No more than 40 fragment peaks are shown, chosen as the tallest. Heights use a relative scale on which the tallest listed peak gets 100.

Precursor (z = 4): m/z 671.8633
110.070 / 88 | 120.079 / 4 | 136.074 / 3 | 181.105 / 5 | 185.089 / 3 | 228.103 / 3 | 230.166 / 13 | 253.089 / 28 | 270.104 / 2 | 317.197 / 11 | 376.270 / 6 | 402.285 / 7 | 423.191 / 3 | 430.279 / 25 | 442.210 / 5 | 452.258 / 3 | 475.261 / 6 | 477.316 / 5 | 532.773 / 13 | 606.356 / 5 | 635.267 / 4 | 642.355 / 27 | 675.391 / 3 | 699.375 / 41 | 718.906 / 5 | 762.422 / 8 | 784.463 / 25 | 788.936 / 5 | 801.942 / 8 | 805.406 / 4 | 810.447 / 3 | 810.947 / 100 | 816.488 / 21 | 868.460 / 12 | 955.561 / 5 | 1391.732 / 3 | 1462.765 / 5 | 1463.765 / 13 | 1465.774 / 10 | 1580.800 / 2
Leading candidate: [TMT6plex]-SIPN[Deamidated]GLHDPSSTYIRPLETK[TMT6plex] [0.98]
Formula: C114[13C]8H196N28[15N]2O37
Explained intensity: 83%
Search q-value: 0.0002
Protein match: Coiled-coil domain-containing protein 85C (Ccdc85c, E9Q6B2)
Location: 259-278
Species: Mus musculus
Annotation:
110.070 / 88 imm(H) | 120.079 / 4 unknown | 136.074 / 3 imm(Y) | 181.105 / 5 unknown | 185.089 / 3 internal-PS | 228.103 / 3 unknown | 230.166 / 13 whole tag | 253.089 / 28 internal-HD | 270.104 / 2 internal-PN[Deamidated]G | 317.197 / 11 b1+ | 376.270 / 6 y1+ | 402.285 / 7 a2+ | 423.191 / 3 internal-N[Deamidated]GLH | 430.279 / 25 b2+ | 442.210 / 5 unknown | 452.258 / 3 unknown | 475.261 / 6 b7++ | 477.316 / 5 y2+ | 532.773 / 13 b8++ | 606.356 / 5 y3+ | 635.267 / 4 internal-PN[Deamidated]GLHD | 642.355 / 27 b4+ | 675.391 / 3 y9++ | 699.375 / 41 b5+ | 718.906 / 5 y10++ | 762.422 / 8 y11++ | 784.463 / 25 unknown | 788.936 / 5 unknown | 801.942 / 8 y12-H2O++ | 805.406 / 4 unknown | 810.447 / 3 unknown | 810.947 / 100 y12++ | 816.488 / 21 y5+ | 868.460 / 12 y13++ | 955.561 / 5 y6-NH3+ | 1391.732 / 3 unknown | 1462.765 / 5 unknown | 1463.765 / 13 unknown | 1465.774 / 10 unknown | 1580.800 / 2 unknown

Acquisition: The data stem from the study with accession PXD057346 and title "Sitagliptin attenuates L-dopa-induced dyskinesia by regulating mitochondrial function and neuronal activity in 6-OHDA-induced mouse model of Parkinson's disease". The sample was obtained from Mus musculus. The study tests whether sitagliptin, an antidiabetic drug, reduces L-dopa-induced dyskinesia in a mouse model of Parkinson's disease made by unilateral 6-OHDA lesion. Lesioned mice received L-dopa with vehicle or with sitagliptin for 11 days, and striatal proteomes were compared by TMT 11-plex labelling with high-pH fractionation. Sample conditions: run type: fraction series; material: striatum; mixed conditions: vehicle + L-dopa and sitagliptin + L-dopa; fraction: fraction 03. Cleaved with trypsin. Setup: Orbitrap Exploris 240, HCD.